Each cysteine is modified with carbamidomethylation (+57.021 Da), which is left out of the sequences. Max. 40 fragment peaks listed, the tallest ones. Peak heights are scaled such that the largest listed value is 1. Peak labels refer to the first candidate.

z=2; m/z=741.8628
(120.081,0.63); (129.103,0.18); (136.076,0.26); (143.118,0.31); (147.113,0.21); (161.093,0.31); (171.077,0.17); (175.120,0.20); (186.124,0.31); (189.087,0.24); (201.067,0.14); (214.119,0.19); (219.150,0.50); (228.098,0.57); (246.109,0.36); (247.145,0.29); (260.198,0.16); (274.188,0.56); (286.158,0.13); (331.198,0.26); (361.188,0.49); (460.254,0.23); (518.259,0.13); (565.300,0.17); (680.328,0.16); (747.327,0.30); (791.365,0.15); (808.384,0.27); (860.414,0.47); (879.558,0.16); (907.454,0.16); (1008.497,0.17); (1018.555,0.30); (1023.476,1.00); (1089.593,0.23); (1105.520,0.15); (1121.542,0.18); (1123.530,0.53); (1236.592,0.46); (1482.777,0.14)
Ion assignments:
175.120 y1
274.188 y2
518.259 y4
747.327 y6
860.414 y7
1023.476 y8
1236.592 y10
247.145 b2
361.188 b3
460.254 b4
1105.520 y9-NH3
219.150 a2
186.124 VN-CO internal
214.119 VN internal
120.081 F immonium
136.076 Y immonium
Match: FVNVYLNDEDVR - 99%
PTMs: none
Elemental formula: C66H99N17O22
Calculated monoisotopic mass: 1481.7151 Da
Precursor error: -2.7 ppm
Explained intensity: 52%
Cleavages seen: 8 of 11
Protein match: Sulfur carrier protein CysO (cysO2, A0ABY3Z5F3)
Observed mass: 1481.711 Da
Order not shown by the fragments: F1-V2, N7-D8, E9-D10

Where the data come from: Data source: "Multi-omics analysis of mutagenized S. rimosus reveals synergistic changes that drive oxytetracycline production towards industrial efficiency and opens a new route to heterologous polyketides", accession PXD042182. Origin (species): Streptomyces rimosus subsp. rimosus. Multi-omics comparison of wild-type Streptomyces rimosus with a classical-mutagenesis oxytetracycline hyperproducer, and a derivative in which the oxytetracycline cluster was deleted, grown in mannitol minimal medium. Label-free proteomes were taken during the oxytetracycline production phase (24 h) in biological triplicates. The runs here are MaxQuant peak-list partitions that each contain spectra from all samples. Sample conditions: material: cells. For digestion, trypsin was used. The spectra were recorded on Q Exactive HF. Processing: isotope clusters collapsed and converted to charge 1; other peaks left as measured.